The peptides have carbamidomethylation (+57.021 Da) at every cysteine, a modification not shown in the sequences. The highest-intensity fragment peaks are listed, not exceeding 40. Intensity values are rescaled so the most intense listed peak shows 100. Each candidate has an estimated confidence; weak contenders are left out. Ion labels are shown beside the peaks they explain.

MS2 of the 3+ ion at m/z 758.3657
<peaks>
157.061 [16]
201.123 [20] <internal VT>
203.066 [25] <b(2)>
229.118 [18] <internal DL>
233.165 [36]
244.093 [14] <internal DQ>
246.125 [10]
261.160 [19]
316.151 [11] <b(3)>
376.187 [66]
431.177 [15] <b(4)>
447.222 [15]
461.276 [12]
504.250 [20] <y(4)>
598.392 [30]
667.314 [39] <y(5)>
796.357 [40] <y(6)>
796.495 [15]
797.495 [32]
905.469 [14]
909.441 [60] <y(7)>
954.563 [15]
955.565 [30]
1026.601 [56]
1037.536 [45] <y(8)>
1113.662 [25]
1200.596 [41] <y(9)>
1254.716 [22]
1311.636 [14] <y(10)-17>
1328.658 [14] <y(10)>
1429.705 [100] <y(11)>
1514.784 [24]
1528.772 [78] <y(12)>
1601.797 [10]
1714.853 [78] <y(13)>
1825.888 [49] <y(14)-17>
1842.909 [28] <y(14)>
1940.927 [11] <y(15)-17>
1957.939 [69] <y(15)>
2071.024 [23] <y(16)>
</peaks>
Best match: SDLDQWVTQYKLEYSQNR 99%
Chemical formula: C100H149N27O34 | Theoretical neutral mass: 2272.0760 Da | Precursor error: -0.3 ppm | Share of listed intensity explained: 65% | Bond coverage: 13 of 17 | Precursor neutral mass: 2272.075 Da

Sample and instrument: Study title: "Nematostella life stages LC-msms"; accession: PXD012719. Organism: Nematostella vectensis. Proteolysis: trypsin. Measured on Q Exactive. Fragments with a clear isotope pattern were recalculated as singly charged ions.